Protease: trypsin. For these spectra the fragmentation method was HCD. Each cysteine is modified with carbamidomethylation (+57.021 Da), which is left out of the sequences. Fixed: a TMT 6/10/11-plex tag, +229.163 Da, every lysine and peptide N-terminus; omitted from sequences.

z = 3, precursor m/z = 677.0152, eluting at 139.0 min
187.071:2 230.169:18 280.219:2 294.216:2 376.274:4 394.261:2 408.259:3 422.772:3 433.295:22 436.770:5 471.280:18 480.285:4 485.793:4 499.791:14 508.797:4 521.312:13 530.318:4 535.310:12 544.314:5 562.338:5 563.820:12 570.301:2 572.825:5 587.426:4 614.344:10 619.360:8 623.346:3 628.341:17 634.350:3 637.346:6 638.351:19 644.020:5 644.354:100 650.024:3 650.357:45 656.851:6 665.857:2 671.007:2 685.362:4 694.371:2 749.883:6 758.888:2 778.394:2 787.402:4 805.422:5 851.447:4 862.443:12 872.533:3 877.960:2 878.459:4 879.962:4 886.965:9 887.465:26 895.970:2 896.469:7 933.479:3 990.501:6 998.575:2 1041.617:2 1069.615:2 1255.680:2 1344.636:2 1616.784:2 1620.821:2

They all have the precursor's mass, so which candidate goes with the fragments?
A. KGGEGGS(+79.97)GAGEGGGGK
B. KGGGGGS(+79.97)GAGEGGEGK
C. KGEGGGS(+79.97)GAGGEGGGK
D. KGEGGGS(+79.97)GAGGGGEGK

KGGGGGS(+79.97)GAGEGGEGK, listed as B. Counting the matched b and y ions gives 4 for A, 13 for B, 4 for C and 6 for D.

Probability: 99%
Identified fragments:
- internal GE, 187.071
- whole tag, 230.169
- b(1)²⁺, 294.216
- y(1), 376.274
- b(5)²⁺, 408.259
- y(2), 433.295
- b(6)²⁺, 436.770
- b(7)-H3PO4²⁺, 471.280
- b(8)-H3PO4²⁺, 499.791
- b(9)-H3PO4²⁺, 535.310
- y(3), 562.338
- b(10)-H3PO4²⁺, 563.820
- b(1), 587.426
- y(4), 619.360
- b(11)-H3PO4²⁺, 628.341
- parent-H3PO4³⁺, 644.354
- b(12)-H3PO4²⁺, 656.851
- parent-H2O³⁺, 671.007
- b(13)-H3PO4²⁺, 685.362
- b(14)-H3PO4²⁺, 749.883
- b(15)-H3PO4²⁺, 778.394
- y(6), 805.422
- y(7), 862.443
- b(6), 872.533
- y(8), 933.479
- y(9), 990.501
- b(8)-H3PO4, 998.575
- b(9)-H3PO4, 1069.615
- b(11)-H3PO4, 1255.680
- y(15)-H3PO4, 1344.636